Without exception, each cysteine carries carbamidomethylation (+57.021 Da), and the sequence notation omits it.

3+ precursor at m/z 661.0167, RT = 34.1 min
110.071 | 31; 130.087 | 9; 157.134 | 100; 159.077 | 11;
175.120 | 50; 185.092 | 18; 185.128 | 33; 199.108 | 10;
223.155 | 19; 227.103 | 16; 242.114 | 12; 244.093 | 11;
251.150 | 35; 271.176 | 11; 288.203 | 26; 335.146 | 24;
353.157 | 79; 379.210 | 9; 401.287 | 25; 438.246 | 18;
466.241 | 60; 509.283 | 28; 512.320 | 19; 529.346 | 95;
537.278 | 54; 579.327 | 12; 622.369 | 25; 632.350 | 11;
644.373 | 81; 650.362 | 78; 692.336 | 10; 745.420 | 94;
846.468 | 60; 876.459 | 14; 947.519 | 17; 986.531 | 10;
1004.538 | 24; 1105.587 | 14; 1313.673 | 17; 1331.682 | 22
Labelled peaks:
| m/z | ion |
|---|---|
| 110.07 | immonium H |
| 157.13 | a2 |
| 159.08 | int TG |
| 175.12 | y1 |
| 185.13 | b2 |
| 199.11 | int PE-CO |
| 223.16 | int HL-CO |
| 227.10 | int PE |
| 244.09 | int DQ |
| 251.15 | int HL |
| 271.18 | y2-NH3 |
| 288.20 | y2 |
| 335.15 | int SQH-H2O |
| 353.16 | int SQH |
| 379.21 | int QHL |
| 401.29 | y3 |
| 466.24 | int LSQH |
| 509.28 | a5 |
| 512.32 | y4-NH3 |
| 529.35 | y4 |
| 537.28 | b5 |
| 622.37 | a6 |
| 632.35 | b6-H2O |
| 644.37 | y5 |
| 650.36 | b6 |
| 745.42 | y6 |
| 846.47 | y7 |
| 876.46 | b8 |
| 947.52 | y8 |
| 986.53 | y9-H2O |
| 1004.54 | y9 |
| 1105.59 | y10 |
| 1313.67 | y12-H2O |
| 1331.68 | y12 |
Putative peptide: ALSQHLPETGTTTDQLLR (high)
Modified residues: none
Calculated monoisotopic mass: 1980.0276 Da
Precursor error: +0.3 ppm
Backbone bonds with an ion: 13 of 17
Neutral mass: 1980.028 Da
Residues whose order the peaks leave open: A1-L2, S3-H5, P7-E8

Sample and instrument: Sample conditions: run type: standard. Fragmentation = HCD. These are synthetic peptides, not a digest.